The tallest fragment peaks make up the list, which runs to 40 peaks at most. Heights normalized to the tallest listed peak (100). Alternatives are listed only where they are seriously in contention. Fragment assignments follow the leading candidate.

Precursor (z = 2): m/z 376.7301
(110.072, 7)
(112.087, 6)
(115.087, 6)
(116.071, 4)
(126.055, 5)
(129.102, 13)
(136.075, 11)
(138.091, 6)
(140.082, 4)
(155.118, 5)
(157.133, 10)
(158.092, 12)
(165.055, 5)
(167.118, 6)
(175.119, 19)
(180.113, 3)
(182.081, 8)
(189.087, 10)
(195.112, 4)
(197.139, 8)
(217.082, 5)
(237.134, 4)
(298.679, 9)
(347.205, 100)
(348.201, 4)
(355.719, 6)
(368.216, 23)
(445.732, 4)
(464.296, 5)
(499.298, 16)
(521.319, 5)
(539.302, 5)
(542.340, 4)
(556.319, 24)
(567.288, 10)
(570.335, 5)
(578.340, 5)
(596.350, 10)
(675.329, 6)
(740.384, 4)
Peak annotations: 175.119 (y1 +R), 499.298 (y5), 596.350 (y6 +P), 298.679 (y6^2+), 464.296 (b4), 521.319 (b5 +G), 578.340 (b6 +G), 158.092 (y1-17), 237.134 (b2-17), 368.216 (prec-17^2+), 112.087 (immonium R-17)
Ranking:
  RPPLGGR | 0.99
Formula: C32H57N13O8 | Calculated monoisotopic mass: 751.4453 Da | Share of listed intensity explained: 28% | Cleavages seen: 5 of 6 | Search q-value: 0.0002 | Source protein: Scavenger receptor class F member 1 (SCARF1, Q14162) | Position in protein: 662-668 | Species: Homo sapiens | Observed mass: 751.446 Da | Order taken from the database: P3-L4

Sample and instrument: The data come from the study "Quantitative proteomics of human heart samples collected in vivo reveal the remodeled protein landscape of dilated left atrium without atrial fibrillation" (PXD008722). The biological material was derived from Homo sapiens. Conditions of this sample: material: right atrium biopsy; clinical group: mitral valve regurgitation; fraction: 8. The digesting enzyme was trypsin. How were the spectra acquired? On Q Exactive, using HCD.